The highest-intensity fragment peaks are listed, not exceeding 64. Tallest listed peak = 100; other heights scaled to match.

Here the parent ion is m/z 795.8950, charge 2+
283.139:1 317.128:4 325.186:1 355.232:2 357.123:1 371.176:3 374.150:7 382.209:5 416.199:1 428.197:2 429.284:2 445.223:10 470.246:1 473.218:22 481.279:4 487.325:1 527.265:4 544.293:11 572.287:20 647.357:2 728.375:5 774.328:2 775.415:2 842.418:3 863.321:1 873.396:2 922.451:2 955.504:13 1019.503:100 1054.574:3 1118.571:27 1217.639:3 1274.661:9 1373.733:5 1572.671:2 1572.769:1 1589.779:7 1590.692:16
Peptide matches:
1) GC[+57.0215]VGVVPM[+15.9949]QC[+57.0215]LQVK, confident
Modified residues: carbamidomethylation on C2, oxidation on M8 and carbamidomethylation on C10
Intensity explained: 80%
Cleavages seen: 9 of 13
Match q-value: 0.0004
Measured neutral mass: 1589.775 Da
Cleavage: one end was not made by the enzyme
Assigned peaks: b3 317.13; internal VGVV 355.23; b4 374.15; internal C[+57.0215]VGV 416.20; a5 445.22; b5 473.22; y4 487.33; a6 544.29; b6 572.29; y5 647.36; internal PM[+15.9949]QC[+57.0215]LQ 774.33; y6 775.42; y7 922.45; y8-CH4SO 955.50; y8 1019.50; y9-CH4SO 1054.57; y9 1118.57; y10 1217.64; y11 1274.66; y12 1373.73

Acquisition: The analysed material came from Chryseobacterium nematophagum. Recorded for this sample: material: culture supernatant (secreted proteins); genotype: wild type; time: overnight culture; extract: TCA precipitation. Peptides were produced with trypsin as the protease. What were the spectra measured on? timsTOF HT.